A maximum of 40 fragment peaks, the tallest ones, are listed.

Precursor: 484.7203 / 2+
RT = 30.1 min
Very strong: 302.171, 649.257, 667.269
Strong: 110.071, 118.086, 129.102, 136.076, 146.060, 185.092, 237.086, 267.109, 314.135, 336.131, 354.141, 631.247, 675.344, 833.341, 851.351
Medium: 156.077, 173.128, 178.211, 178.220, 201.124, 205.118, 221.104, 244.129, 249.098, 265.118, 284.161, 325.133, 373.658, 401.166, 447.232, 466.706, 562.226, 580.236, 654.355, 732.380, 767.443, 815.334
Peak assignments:
  649.257 b6-H2O
  667.269 b6
  302.171 y3
  354.141 b3
  267.109 b2
  336.131 b3-H2O
  110.071 H immonium
  185.092 int. SP
  833.341 b8-H2O
  118.086 y1
  314.135 int. SPE
  851.351 b8
  580.236 b5
  249.098 b2-H2O
  325.133 b6-H2O++
  373.658 b7-H2O++
  205.118 y2
  401.166 int. SPES
  284.161 y3-H2O
  562.226 b5-H2O
Candidate peptides:
- EHSPESPSV (99%)
Modified residues: none
Calculated mass: 967.4247 Da
Precursor error: +1.4 ppm
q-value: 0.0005
From protein: Protein MTSS 1 (MTSS1, O43312)
Taxon: Homo sapiens
Precursor neutral mass: 967.426 Da

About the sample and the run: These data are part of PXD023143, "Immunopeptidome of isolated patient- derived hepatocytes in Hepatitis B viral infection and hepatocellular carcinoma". The analysed material came from Homo sapiens. Experimental condition: extract: HLA-I bound peptides (immunoprecipitation). Data were acquired on peptides that had not been treated with a protease. Fragment spectra were generated by HCD and measured on Orbitrap Fusion Lumos.